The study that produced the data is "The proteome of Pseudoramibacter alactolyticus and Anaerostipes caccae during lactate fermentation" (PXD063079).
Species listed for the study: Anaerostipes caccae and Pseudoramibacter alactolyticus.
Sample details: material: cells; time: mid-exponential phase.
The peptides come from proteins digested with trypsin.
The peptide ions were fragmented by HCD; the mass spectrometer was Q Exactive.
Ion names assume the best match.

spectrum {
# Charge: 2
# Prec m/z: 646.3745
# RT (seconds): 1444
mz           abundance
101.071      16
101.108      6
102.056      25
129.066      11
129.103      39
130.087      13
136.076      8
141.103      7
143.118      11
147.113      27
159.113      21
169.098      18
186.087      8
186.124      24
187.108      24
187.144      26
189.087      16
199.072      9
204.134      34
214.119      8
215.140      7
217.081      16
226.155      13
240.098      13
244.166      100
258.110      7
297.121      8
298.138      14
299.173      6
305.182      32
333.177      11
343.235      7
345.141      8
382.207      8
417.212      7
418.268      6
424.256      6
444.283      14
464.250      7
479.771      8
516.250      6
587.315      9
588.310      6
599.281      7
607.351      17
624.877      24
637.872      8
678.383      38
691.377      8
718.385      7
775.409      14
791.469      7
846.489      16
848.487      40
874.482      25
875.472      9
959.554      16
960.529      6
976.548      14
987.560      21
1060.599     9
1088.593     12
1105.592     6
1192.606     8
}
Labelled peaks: 147.113: y1 +K, 204.134: y2 +G, 305.182: y3 +T, 418.268: y4 +L, 718.385: b6, 775.409: b7 +G, 874.482: b8 +V, 987.560: b9 +L, 1088.593: b10 +T, 129.103: y1-H2O, 130.087: y1-NH3, 186.124: y2-H2O, 187.108: y2-NH3, 846.489: a8, 101.108: immonium K, 102.056: immonium E, 136.076: immonium Y
Peptide candidates:
1) IRGVYEGVLTGK [99%]
Elemental formula: C58H98N16O17
Share of listed intensity explained: 34%
Bonds covered: 6 of 11
Protein's organism: Anaerostipes caccae
Precursor neutral mass: 1290.734 Da
Looks chimeric with: VSEQGIAYTVPK/2 at m/z 646.35, with 244.166: y2, 343.235: y3, 444.283: y4, 678.383: y6, 791.469: y7, 848.487: y8, 976.548: y9, 1105.592: y10